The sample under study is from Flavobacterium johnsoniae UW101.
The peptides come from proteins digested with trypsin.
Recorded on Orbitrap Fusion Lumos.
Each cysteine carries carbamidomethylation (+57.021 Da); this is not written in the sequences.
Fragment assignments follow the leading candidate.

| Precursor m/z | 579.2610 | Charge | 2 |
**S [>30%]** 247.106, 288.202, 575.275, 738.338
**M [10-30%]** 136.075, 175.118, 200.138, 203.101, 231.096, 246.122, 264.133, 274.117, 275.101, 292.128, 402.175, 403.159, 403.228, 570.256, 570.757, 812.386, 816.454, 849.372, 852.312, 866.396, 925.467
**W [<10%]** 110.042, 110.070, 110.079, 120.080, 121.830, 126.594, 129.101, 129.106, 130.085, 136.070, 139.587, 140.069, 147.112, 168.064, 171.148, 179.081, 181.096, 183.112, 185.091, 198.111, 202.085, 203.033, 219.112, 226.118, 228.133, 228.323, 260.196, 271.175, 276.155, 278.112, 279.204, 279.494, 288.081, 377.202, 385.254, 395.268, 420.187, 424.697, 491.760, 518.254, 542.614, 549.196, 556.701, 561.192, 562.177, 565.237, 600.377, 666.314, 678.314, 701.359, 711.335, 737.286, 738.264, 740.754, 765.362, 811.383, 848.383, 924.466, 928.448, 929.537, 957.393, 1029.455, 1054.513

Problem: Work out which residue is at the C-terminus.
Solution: R = arginine.

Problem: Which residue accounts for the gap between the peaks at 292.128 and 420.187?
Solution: The residue mass of glutamine (Q) is 128.059, which matches the gap of 128.059.

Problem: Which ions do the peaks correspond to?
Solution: 175.12 -> y1 | 288.20 -> y2 | 403.23 -> y3 | 518.25 -> y4 | 575.28 -> y5 | 738.34 -> y6 | 866.40 -> y7 | 1029.46 -> y8 | 292.13 -> b2 | 420.19 -> b3 | 271.18 -> y2-NH3 | 848.38 -> y7-H2O | 849.37 -> y7-NH3 | 424.70 -> y7-H2O++ | 274.12 -> b2-H2O | 275.10 -> b2-NH3 | 402.18 -> b3-H2O | 403.16 -> b3-NH3 | 565.24 -> b4-H2O | 737.29 -> b6-H2O | 738.26 -> b6-NH3 | 852.31 -> b7-H2O | 264.13 -> a2 | 570.26 -> p-H2O++ | 288.08 -> internal GDD | 136.08 -> immonium Y | 570.76 -> p-H2O++ 13C

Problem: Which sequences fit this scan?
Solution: QYQYGDDIR
Reliability: confident
Looks chimeric with: NLLSESKPLR, 2+, precursor 578.83. Ions: 228.13 -> b2 | 385.25 -> y3 | 600.38 -> y5 | 816.45 -> y7 | 929.54 -> y8